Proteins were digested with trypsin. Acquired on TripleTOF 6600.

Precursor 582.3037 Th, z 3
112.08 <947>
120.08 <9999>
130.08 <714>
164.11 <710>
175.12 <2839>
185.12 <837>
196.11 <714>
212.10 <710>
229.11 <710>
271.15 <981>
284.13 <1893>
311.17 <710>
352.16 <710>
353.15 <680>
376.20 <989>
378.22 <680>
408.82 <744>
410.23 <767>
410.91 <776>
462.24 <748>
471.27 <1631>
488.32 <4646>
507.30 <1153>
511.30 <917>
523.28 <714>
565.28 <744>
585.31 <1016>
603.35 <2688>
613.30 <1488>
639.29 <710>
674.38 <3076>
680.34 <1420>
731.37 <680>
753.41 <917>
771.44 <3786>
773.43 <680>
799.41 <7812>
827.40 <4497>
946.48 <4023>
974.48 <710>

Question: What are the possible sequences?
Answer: (+42.01)-TAPRDPFFPADLSIR (0.99)

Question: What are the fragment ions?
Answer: 120.08 imm F; 175.12 y1+; 488.32 y4+; 565.28 b5-H2O+; 603.35 y5+; 674.38 y6+; 680.34 b6+; 771.44 y7+; 799.41 a7+; 827.40 b7+; 946.48 a8+; 974.48 b8+

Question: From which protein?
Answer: Octanoyltransferase (lipB, Q8NNJ1), residues 2 to 16.